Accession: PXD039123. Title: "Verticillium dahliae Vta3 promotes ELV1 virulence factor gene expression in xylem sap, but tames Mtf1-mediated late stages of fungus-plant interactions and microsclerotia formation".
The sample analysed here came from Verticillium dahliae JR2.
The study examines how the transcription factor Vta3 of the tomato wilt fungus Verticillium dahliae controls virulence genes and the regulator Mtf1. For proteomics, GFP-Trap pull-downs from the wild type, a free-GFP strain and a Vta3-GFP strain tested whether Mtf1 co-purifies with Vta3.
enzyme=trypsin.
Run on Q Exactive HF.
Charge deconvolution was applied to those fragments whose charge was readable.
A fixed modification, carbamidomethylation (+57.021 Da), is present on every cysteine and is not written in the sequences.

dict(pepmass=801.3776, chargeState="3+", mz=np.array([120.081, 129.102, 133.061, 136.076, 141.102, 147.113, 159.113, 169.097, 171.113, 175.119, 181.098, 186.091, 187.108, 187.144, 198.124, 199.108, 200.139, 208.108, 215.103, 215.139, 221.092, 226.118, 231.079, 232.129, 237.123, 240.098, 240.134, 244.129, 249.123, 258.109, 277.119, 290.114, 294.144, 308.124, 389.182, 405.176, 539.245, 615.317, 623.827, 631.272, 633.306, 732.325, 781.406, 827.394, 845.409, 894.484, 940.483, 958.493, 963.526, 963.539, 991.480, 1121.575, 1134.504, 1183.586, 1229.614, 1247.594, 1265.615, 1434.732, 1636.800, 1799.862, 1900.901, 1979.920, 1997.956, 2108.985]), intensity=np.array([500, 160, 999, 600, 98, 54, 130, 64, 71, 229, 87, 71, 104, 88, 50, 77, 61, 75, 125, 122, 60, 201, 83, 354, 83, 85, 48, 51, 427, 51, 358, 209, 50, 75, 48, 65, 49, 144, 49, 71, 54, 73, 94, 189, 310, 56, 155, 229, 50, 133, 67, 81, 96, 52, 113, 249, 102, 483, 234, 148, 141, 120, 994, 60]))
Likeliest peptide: FEQPTYSDSTPADREYIVQR, probability 90%
Modified residues: none
Formula: C105H156N28O37
Calculated mass: 2401.1186 Da
Intensity explained: 51%
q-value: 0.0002
Organism: Verticillium dahliae
Precursor neutral mass: 2401.111 Da
Order not fixed by the main ion series: F1-E2, S7-D8, S9-T10, P11-D13, R14-Q19
Ion assignments: y1 175.119; y7 963.539; y10^2+ 623.827; y12 1434.732; y14 1636.800; y15 1799.862; y16 1900.901; y17 1997.956; b2 277.119; b3 405.176; y10-NH3 1229.614; y10-NH3^2+ 615.317; y18-NH3 2108.985; a2 249.123; internal-PA-CO 141.102; internal-PA 169.097; internal-PT-CO 171.113; internal-PT-H2O 181.098; internal-QP-CO 198.124; internal-PT 199.108; internal-QP 226.118; internal-EQ-H2O 240.098; internal-EQ 258.109; immonium F 120.081; immonium Y 136.076